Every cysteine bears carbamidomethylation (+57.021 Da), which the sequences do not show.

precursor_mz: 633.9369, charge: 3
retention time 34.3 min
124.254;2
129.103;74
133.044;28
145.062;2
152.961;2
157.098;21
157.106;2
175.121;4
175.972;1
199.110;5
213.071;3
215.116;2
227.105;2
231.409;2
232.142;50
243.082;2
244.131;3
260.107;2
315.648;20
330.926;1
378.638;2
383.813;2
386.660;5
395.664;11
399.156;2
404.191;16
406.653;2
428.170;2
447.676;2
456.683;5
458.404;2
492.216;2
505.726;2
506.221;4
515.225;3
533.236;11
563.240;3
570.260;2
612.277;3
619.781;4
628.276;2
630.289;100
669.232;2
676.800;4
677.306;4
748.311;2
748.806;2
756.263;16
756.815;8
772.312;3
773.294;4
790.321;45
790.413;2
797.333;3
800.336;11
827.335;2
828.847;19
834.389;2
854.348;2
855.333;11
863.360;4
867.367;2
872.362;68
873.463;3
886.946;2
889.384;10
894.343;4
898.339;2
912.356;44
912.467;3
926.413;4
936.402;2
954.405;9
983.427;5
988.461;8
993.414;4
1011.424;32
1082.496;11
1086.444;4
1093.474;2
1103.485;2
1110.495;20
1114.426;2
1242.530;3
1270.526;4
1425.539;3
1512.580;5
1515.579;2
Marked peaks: {"175.121": "y(1)", "232.142": "y(2)", "404.191": "y(4)", "533.236": "y(5)", "630.289": "y(6)", "315.648": "y(6)++", "790.321": "y(7)", "395.664": "y(7)++", "889.384": "y(8)", "988.461": "y(9)", "563.240": "y(10)++", "619.781": "y(11)++", "676.800": "y(12)++", "756.815": "y(13)++", "800.336": "y(14)++", "828.847": "y(15)++", "872.362": "y(16)++", "157.098": "b(2)", "244.131": "b(3)", "912.356": "b(9)", "1011.424": "b(10)", "1110.495": "b(11)", "1270.526": "b(12)", "215.116": "y(2)-NH3", "515.225": "y(5)-H2O", "612.277": "y(6)-H2O", "772.312": "y(7)-H2O", "773.294": "y(7)-NH3", "386.660": "y(7)-H2O++", "748.311": "y(13)-NH3++", "863.360": "y(16)-H2O++", "894.343": "b(9)-H2O", "993.414": "b(10)-H2O", "1093.474": "b(11)-NH3", "129.103": "a(2)", "983.427": "a(10)", "1082.496": "a(11)", "1242.530": "a(12)", "145.062": "int SG", "199.110": "int PE-CO", "227.105": "int PE", "260.107": "int VC", "399.156": "int PEGD", "133.044": "imm. C(cam)", "677.306": "y(12)++ iso1", "748.806": "y(13)-NH3++ iso1"}
Best match: GVSGSCNIDVVCPEGDGR and a sodium ion in place of a proton (+21.982 Da), position not fixed by the fragments - 90%
From protein: Protease 1 (P15636)
Location: 206-223
Species: Achromobacter lyticus
Measured neutral mass: 1898.789 Da

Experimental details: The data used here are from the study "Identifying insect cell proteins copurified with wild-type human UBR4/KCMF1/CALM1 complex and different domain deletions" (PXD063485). Organism: Trichoplusia ni. Conditions of this sample: strain: High Five cells; material: purified recombinant human UBR4/KCMF1/CALM1 complex with copurified insect proteins; extract: HisTrap affinity and size-exclusion purification. Proteolytic enzyme: trypsin. Spectra were recorded on Orbitrap Exploris 480 using HCD fragmentation.